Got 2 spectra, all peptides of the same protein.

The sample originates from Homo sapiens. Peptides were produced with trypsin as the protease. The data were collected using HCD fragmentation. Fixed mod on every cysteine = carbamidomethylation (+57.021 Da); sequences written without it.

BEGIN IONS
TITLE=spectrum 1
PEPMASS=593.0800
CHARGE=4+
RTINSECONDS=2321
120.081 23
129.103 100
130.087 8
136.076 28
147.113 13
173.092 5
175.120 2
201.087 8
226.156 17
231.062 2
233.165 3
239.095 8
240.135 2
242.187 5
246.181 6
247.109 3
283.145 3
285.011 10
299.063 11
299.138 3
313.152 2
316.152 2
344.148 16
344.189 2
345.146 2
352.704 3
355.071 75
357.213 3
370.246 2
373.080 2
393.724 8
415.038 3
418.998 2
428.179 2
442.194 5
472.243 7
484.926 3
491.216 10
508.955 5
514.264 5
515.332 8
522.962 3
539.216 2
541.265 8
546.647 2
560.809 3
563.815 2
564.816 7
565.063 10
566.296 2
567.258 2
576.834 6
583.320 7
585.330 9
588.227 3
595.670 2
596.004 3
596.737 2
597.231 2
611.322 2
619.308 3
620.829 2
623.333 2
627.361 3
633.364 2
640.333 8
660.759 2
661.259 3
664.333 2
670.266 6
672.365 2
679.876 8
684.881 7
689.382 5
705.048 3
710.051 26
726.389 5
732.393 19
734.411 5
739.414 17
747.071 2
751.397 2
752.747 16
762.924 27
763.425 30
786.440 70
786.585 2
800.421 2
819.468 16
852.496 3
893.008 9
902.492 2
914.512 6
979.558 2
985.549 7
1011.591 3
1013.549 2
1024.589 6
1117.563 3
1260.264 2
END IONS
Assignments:
120.081	immonium F
129.103	y1-18
130.087	y1-17
147.113	y1
242.187	b2
246.181	y2
313.152	internal-PSQ
344.148	internal-DDL
357.213	b3
393.724	y7^2
442.194	internal-PSQE
472.243	b4
491.216	internal-DDLF
508.955	y14^3
541.265	internal-PSQEV
546.647	y15^3
564.816	y20^4
565.063	y20^4 iso1
585.330	b5
595.670	y16^3
596.004	y16^3 iso1
620.829	y11^2
633.364	y17^3
640.333	internal-PSQEVV
672.365	y6-17
679.876	b12^2
684.881	y12^2
689.382	y6
710.051	y19^3
732.393	b6
734.411	y13^2
752.747	y20^3
762.924	y14^2
763.425	y14^2 iso1
786.440	y7
819.468	y15^2
893.008	y16^2
902.492	b8
1011.591	y9
Sequences that fit:
1. LKDDLFLGVKDNPKPSQEVVK | fairly high, 90%

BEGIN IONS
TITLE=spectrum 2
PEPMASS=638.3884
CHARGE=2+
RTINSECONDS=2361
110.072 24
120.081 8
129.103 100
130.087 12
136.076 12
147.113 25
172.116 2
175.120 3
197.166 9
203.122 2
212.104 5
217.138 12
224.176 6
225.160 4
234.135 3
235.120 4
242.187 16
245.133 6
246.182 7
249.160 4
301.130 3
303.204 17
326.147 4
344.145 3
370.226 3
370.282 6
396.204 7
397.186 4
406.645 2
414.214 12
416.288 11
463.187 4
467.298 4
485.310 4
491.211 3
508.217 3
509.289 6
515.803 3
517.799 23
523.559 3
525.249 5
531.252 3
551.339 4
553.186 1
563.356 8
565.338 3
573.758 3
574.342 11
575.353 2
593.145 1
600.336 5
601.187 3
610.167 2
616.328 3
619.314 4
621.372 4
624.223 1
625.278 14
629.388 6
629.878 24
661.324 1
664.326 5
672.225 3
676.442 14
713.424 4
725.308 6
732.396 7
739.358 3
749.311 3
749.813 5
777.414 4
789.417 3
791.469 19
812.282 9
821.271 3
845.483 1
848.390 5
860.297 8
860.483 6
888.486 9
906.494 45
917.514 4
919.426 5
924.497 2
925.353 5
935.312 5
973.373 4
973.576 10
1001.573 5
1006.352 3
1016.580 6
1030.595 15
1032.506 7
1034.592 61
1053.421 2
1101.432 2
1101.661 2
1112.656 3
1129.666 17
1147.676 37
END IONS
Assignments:
120.081	immonium F
129.103	y1-18
130.087	y1-17
147.113	y1
224.176	b2-18
225.160	b2-17
242.187	b2
246.182	y2
303.204	y3
344.145	internal-DDL
370.282	b3
416.288	y4
467.298	b4-18
485.310	b4
491.211	internal-DDLF
509.289	y9-17^2
515.803	b9^2
517.799	y9^2
563.356	y5
565.338	b10^2
574.342	y10^2
600.336	b5
629.388	precursor-18^2
629.878	precursor-17^2
676.442	y6
713.424	b6
791.469	y7
860.483	b7
888.486	y8-18
906.494	y8
973.576	b8
1016.580	y9-18
1030.595	b9
1034.592	y9
1129.666	b10
1147.676	y10
Sequences that fit:
1. KLKDDLFLGVK | high, 99%

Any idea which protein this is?
Histone-lysine N-methyltransferase SMYD1 (SMYD1, Q8NB12).

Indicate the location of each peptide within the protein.
KLKDDLFLGVK (282-292), LKDDLFLGVKDNPKPSQEVVK (283-303).

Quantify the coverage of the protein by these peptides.
Sequence coverage: 22/490 residues, 4%.